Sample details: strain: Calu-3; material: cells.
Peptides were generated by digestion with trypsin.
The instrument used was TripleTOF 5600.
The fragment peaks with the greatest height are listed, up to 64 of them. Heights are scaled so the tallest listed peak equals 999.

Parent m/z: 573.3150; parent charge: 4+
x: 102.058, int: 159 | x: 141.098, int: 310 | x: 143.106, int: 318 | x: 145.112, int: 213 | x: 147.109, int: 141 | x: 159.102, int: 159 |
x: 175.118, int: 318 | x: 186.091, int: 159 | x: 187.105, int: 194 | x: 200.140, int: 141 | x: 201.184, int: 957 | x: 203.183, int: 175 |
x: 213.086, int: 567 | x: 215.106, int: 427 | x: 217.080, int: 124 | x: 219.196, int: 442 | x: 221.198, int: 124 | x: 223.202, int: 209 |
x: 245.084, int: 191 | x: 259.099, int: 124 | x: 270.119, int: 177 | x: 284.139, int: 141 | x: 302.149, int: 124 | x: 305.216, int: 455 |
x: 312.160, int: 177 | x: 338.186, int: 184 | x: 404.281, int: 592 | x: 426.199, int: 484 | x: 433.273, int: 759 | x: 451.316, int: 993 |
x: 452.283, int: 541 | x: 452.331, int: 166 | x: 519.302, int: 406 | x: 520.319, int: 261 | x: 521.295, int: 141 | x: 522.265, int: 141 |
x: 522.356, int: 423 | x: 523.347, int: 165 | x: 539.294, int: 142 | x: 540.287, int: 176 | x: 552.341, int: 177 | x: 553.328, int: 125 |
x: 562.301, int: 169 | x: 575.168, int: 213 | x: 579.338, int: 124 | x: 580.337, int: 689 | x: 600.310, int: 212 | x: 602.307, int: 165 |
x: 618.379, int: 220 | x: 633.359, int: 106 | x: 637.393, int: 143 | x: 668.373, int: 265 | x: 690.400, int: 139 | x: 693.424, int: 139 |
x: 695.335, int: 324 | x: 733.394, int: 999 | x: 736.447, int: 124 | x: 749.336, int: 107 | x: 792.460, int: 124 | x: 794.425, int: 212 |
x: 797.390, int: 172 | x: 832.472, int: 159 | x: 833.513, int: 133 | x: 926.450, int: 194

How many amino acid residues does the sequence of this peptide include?
Number of residues: 16.

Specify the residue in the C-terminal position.
K, lysine.

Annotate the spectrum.
451.316: y1 +K[+304.2054]
522.356: y2 +A
637.393: y3 +D
404.281: b1 +[+304.2054]-V
519.302: b2 +D
618.379: b3 +V
733.394: b4 +D
832.472: b5 +V
426.199: internal PDVN

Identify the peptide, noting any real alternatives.
[+304.2054]-VDVDVPDVNIEGPDAK[+304.2054]
Estimated confidence: 99%